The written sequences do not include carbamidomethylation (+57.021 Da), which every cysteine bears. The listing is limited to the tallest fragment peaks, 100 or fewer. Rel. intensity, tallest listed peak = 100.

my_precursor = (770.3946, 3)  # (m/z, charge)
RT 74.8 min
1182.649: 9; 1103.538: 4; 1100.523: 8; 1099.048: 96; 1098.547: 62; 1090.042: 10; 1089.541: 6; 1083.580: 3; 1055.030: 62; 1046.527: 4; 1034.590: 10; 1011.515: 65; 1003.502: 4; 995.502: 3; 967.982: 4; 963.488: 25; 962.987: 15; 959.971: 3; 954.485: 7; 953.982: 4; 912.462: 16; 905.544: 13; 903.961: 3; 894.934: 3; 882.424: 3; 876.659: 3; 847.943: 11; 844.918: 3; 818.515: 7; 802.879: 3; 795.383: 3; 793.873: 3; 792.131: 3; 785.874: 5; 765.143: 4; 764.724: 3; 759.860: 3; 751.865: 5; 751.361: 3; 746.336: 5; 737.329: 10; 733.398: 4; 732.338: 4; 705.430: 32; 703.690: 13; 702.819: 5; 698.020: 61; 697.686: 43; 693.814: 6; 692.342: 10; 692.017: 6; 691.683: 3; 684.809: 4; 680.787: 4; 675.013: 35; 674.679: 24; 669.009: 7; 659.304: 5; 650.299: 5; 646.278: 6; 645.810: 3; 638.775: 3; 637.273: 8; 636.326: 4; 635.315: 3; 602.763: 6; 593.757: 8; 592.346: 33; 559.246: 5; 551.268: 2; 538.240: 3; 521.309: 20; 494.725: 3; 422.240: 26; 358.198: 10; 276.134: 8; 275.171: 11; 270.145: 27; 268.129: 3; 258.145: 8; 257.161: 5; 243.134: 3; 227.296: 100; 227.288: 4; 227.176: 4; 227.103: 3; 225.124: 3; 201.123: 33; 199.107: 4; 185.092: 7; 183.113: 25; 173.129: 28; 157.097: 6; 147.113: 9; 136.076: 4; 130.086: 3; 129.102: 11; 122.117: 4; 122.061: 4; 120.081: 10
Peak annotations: no ion series assigned
Interpretation: unassigned
Observed mass: 2308.162 Da

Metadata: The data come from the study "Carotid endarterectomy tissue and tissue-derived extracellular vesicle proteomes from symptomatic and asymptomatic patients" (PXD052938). The sample was sourced from Homo sapiens. The protein sample was treated with trypsin for digestion. Instrument: Orbitrap Exploris 480, HCD.